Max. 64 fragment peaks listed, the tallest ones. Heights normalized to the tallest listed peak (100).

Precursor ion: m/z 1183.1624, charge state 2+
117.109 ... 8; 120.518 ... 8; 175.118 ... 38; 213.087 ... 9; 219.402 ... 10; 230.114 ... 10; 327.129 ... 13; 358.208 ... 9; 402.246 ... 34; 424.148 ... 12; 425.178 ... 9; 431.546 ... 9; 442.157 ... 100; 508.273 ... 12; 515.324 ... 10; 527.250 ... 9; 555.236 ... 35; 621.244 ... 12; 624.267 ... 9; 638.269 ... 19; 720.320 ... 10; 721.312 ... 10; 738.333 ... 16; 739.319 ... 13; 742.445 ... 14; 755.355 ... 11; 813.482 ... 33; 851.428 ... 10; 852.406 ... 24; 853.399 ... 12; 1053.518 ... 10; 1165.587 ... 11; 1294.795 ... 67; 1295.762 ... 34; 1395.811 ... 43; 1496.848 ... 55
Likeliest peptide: LSLPDNDLTTLPASIANLINLR via the M+1 peak
Estimated confidence: 0.90
Formula: C104H178N28O34; Matched intensity: 70%; Cleavages seen: 9 of 21; Protein match: Erbin (ERBIN, Q96RT1); Location: 74-95; Measured neutral mass: 2364.310 Da (M+1 peak)
Identified fragments:
- internal PDND, 442.157
- y12, 1294.795
- y14, 1496.848
- y13, 1395.811
- y1, 175.118
- internal PDNDL, 555.236
- y3, 402.246
- y7, 813.482
- b7-NH3, 738.333
- y6, 742.445
- internal PDN, 327.129
- b5-H2O, 508.273
- b11-H2O, 1165.587
- b7, 755.355
- b10-NH3, 1053.518
- y4, 515.324
- b8-NH3, 851.428
- internal PD, 213.087

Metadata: Organism(s): Homo sapiens. Protease used: trypsin. The fragments were produced by HCD.